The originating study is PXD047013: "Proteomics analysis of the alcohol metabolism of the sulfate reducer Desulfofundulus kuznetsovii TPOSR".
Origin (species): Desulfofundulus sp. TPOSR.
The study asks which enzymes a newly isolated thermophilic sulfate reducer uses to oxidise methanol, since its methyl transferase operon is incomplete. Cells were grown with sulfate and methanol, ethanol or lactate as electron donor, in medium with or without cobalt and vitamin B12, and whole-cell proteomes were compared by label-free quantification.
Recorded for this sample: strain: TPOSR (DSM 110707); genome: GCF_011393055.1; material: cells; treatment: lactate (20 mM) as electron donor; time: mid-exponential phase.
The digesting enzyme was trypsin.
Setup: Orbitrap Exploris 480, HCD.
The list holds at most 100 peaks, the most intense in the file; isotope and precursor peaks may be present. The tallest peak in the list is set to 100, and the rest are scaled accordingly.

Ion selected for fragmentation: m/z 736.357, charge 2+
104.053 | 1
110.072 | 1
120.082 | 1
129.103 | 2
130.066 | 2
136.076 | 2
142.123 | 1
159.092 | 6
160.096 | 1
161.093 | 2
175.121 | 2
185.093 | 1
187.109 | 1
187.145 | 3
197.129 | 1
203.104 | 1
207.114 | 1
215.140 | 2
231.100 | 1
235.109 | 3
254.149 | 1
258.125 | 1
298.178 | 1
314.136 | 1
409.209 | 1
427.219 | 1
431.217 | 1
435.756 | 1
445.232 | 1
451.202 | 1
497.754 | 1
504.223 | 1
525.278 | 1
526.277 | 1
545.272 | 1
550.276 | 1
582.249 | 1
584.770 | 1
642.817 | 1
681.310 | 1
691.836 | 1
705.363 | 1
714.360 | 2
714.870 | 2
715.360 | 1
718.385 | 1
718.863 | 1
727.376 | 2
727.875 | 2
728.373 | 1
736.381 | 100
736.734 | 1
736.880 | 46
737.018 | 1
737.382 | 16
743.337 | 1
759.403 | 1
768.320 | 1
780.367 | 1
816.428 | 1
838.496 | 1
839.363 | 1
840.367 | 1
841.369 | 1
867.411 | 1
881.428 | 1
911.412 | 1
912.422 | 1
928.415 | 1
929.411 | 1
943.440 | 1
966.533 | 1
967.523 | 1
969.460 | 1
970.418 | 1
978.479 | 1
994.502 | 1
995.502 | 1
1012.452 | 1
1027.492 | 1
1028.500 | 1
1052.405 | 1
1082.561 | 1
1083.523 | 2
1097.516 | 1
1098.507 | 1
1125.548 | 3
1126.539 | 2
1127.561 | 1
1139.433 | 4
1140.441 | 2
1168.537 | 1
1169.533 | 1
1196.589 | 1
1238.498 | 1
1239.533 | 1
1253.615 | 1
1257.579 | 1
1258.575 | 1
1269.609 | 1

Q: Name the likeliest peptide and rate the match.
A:
* ITTEVGQHQMWAA - 99%

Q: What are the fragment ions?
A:
immonium M	104.053
immonium H	110.072
immonium W	159.092
immonium W M+1	160.096
y2+	161.093
a2+	187.145
b2-H2O+	197.129
b2+	215.140
b3-H2O+	298.178
b4-H2O+	427.219
int(TTEV)	431.217
b4+	445.232
b9++	497.754
b12++	691.836
y6+	743.337
y8+	928.415
y8+ M+1	929.411
b9+	994.502
b9+ M+1	995.502
y9+	1027.492
y9+ M+1	1028.500
b10+	1125.548
y11+	1257.579
y11+ M+1	1258.575